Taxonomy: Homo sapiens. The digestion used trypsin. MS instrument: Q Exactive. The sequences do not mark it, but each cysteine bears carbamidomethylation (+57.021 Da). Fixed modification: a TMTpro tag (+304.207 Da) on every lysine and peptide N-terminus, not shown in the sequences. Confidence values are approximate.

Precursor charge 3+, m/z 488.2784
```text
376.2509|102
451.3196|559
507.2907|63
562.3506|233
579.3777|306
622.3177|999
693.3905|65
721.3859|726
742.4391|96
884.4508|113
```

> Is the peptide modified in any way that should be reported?
Modifications to report: none.

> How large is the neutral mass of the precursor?
1461.813 Da, where the mass equals 3 times (m/z − 1.00728).

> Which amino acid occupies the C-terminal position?
K, lysine.

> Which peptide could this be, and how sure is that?
* AMDVYQK - very strong, 99%

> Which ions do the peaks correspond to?
b1 (376.2509) | y1 (451.3196) | b2 (507.2907) | y2-NH3 (562.3506) | y2 (579.3777) | b3 (622.3177) | a4 (693.3905) | b4 (721.3859) | y3 (742.4391) | b5 (884.4508)

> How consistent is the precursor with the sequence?
The error is -0.9 ppm relative to the theoretical m/z of 488.2788.

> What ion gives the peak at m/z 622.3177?
The identity of the m/z 622.3177 peak is b3: the first 3 residues (AMD), charge 1+.

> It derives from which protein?
Stress-induced-phosphoprotein 1 (STIP1, P31948), residues 447 to 453.